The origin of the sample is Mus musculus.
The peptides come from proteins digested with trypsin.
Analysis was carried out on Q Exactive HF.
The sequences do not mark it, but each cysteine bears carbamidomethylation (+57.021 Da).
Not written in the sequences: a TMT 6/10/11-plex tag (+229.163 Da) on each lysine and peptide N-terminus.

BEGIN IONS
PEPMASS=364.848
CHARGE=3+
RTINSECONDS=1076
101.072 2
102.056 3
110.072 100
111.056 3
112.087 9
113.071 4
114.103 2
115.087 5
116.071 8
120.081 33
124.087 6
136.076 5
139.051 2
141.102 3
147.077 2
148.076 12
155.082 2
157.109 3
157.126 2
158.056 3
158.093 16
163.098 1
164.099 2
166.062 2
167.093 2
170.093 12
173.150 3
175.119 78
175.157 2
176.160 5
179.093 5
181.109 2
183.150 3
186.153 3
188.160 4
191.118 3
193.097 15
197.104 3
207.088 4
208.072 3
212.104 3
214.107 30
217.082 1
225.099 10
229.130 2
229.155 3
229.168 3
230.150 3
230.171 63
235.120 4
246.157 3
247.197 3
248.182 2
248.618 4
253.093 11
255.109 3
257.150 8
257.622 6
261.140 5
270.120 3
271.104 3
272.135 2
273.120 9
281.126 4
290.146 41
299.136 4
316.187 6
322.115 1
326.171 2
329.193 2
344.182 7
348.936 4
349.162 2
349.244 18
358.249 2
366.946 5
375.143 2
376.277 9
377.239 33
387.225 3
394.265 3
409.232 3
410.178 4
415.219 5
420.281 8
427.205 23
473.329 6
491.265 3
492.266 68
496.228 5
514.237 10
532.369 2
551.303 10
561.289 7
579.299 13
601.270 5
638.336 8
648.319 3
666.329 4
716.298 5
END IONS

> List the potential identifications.
* FDSSHDR | 0.99

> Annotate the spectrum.
110.072: imm(H) | 175.119: y(1) | 492.266: b(2) | 230.171: cleaved tag | 290.146: y(2) | 377.239: b(1) | 120.081: imm(F) | 214.107: y(3)++ | 427.205: y(3) | 349.244: a(1) | 158.093: y(1)-NH3 | 579.299: b(3) | 253.093: internal HD | 551.303: a(3) | 514.237: y(4) | 225.099: internal SH | 273.120: y(2)-NH3 | 112.087: imm(R-NH3) | 638.336: a(4) | 561.289: b(3)-H2O | 257.622: y(4)++ | 716.298: y(6) | 601.270: y(5) | 496.228: y(4)-H2O | 410.178: y(3)-NH3 | 207.088: internal SH-H2O | 248.618: y(4)-H2O++ | 666.329: b(4) | 648.319: b(4)-H2O | 157.109: y(1)-H2O | 197.104: internal SH-CO | 272.135: y(2)-H2O

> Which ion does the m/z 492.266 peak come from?
Peak m/z 492.266 -> b(2): the first 2 residues (FD), charge 1+.

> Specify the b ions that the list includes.
b1, b2, b3 and b4.

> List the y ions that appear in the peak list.
y1, y2, y3, y4, y5 and y6.